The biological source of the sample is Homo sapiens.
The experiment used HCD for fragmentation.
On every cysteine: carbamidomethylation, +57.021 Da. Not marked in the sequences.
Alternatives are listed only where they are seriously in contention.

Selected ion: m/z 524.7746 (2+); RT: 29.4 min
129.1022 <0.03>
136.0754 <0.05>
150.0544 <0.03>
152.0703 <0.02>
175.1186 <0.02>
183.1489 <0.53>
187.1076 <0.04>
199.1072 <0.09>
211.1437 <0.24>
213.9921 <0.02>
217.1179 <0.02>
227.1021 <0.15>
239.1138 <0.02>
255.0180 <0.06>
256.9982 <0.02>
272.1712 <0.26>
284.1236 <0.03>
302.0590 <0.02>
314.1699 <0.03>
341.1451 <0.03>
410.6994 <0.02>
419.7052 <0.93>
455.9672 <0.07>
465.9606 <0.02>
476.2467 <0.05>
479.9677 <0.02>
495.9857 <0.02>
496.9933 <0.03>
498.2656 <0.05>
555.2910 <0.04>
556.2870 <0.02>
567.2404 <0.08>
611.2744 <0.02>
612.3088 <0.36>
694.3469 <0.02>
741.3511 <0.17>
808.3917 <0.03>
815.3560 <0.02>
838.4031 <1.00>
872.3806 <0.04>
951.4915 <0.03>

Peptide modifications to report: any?
No modification to report.

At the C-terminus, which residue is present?
That is arginine (R).

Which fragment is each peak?
y1 +R (175.1186), y2 +P (272.1712), y4 +PE (498.2656), y5 +G (555.2910), y6 +G (612.3088), y7 +E (741.3511), y8 +P (838.4031), y8++ (419.7052), y9 +L (951.4915), y9++ (476.2467), b2 +PL (211.1437), y8-H2O++ (410.6994), a2 (183.1489), PE-CO internal (199.1072), PE internal (227.1021), PEG internal (284.1236), PEGG internal (341.1451), PEGGPE internal (567.2404)

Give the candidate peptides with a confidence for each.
{"PLPEGGPEPR": "99%"}

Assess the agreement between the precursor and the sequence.
Calculated m/z: 524.7747; error: -0.2 ppm.